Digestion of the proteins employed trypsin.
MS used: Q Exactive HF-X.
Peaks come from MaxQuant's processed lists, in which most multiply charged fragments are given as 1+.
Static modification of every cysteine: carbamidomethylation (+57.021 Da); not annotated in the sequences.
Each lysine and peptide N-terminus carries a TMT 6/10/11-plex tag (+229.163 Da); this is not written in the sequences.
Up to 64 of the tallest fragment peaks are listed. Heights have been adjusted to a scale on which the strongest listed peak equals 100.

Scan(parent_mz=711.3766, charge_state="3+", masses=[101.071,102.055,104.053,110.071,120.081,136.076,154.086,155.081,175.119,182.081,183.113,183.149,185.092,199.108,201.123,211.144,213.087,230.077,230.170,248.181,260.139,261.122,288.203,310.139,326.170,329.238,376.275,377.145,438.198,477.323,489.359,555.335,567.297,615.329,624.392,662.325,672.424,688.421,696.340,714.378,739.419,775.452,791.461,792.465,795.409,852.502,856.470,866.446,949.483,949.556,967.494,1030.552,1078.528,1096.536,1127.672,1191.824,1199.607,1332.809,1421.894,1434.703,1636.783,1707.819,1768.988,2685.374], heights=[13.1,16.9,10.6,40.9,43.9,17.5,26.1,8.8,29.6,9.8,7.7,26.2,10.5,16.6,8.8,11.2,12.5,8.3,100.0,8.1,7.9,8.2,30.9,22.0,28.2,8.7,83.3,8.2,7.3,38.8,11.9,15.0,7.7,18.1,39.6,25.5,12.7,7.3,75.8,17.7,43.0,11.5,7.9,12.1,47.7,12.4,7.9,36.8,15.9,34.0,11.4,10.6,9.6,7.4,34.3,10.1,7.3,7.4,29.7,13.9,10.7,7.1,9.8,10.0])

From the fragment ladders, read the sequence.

In neutral form, the 3+ precursor at m/z 711.3766 has a mass of 2131.108 Da.

y ions read from the C-terminal end; the starting point is water plus a proton (19.018):
y1 376.275: +357.257 = K(+229.16)
y2 477.323: +101.048 = T
y3 624.392: +147.069 = F
y4 739.419: +115.027 = D
y5 852.502: +113.083 = L/I
y6 949.556: +97.054 = P
Remainder from the last y ion to MH+: 1182.56 = residues not identified by this step

For the b series, read from the N-terminus and start from a proton (1.007):
b 567.297: +566.290 = residues not identified by this step
b 696.340: +129.043 = E
b 795.409: +99.069 = V
b 866.446: +71.037 = A
b 967.494: +101.048 = T
b 1096.536: +129.042 = E

The complement of y 949.556 lies 87.03 from b 1096.536: S

Result: {566.290}EVATESPLDFTK, incomplete where a mass is shown. Mass does not tell L from I, so L stands for either.

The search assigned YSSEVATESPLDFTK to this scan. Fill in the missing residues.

[TMT6plex]-YSS accounts for the 566.290 gap (calc. 566.290).
Peptide mass: 2131.109 Da (calculated).

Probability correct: 99%
Peak assignments: immonium E (102.06) | immonium F (120.08) | immonium Y (136.08) | internal PL-28 (183.15) | internal SP (185.09) | internal PL (211.14) | whole tag (230.17) | internal PLD (326.17) | y1 (376.28) | y2 (477.32) | b3 (567.30) | y3 (624.39) | b4 (696.34) | y4 (739.42) | b5 (795.41) | y5 (852.50) | b6 (866.45) | b7-18 (949.48) | y6 (949.56) | b7 (967.49) | b8-18 (1078.53) | b8 (1096.54)